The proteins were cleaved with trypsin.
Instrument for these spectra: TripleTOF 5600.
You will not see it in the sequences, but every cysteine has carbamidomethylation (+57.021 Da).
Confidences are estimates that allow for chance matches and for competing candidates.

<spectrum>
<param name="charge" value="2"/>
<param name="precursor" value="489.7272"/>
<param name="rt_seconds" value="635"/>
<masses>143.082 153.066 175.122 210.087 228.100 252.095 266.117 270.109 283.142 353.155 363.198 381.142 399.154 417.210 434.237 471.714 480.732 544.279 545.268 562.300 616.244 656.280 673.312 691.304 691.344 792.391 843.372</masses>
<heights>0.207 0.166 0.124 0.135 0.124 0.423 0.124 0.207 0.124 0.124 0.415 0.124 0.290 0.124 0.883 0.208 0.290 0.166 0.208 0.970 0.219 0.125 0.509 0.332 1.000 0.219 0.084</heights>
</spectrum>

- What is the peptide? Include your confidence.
  (ac)-GSTEQATSR (0.99)

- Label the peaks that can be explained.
  y1	175.12
y3	363.20
y4	434.24
y5	562.30
y6	691.34
y7	792.39
b6	616.24
y4-NH3	417.21
y5-H2O	544.28
y5-NH3	545.27
y6-H2O	673.31
b3-H2O	270.11
b4-H2O	399.15
p-H2O^2+	480.73

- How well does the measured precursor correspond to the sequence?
  A theoretical m/z of 489.7280 puts the error at -1.6 ppm.

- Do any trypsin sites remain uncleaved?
  None present.